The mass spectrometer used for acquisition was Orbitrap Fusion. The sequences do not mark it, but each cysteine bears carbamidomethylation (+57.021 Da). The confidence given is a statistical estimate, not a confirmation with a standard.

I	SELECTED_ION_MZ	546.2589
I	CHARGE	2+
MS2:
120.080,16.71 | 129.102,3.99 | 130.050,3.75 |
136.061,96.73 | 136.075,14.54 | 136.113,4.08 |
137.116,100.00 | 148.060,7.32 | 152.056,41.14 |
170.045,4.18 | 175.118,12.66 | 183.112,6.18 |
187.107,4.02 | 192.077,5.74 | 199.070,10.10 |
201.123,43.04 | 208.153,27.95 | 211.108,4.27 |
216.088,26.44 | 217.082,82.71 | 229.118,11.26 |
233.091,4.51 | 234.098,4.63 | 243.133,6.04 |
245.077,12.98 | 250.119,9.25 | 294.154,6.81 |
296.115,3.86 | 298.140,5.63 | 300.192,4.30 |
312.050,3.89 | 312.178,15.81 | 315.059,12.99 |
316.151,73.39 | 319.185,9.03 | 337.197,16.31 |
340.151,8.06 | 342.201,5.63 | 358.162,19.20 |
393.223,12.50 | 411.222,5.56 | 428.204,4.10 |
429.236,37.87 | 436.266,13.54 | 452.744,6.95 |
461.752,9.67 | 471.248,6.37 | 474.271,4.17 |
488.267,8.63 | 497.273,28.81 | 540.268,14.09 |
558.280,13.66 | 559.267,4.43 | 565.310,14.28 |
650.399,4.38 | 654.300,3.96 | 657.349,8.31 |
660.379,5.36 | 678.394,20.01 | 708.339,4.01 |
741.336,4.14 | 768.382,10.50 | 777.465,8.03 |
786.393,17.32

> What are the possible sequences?
AK(+8.01)EVELVS(+79.97)E (0.99)

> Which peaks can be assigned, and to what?
148.060,y1
315.059,y2
208.153,b2
337.197,b3
436.266,b4
565.310,b5
678.394,b6
777.465,b7
130.050,y1-H2O
217.082,y2-H3PO4
316.151,y3-H3PO4
429.236,y4-H3PO4
558.280,y5-H3PO4
657.349,y6-H3PO4
786.393,y7-H3PO4
461.752,y8-H3PO4^2
319.185,b3-H2O
660.379,b6-H2O
650.399,a6
497.273,p-H3PO4^2
201.123,int(EV-CO)
211.108,int(EV-H2O)
229.118,int(EV)
243.133,int(EL)
340.151,int(EVE-H2O)
342.201,int(VEL)
358.162,int(EVE)
471.248,int(EVEL)

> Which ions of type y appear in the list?
y1 and y2.

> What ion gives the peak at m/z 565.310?
m/z 565.310: b5, the first 5 residues (AKEVE), charge 1+.

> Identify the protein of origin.
H/ACA ribonucleoprotein complex subunit DKC1 (DKC1, O60832), residues 506 to 514.

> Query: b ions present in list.
b2, b3, b4, b5, b6 and b7.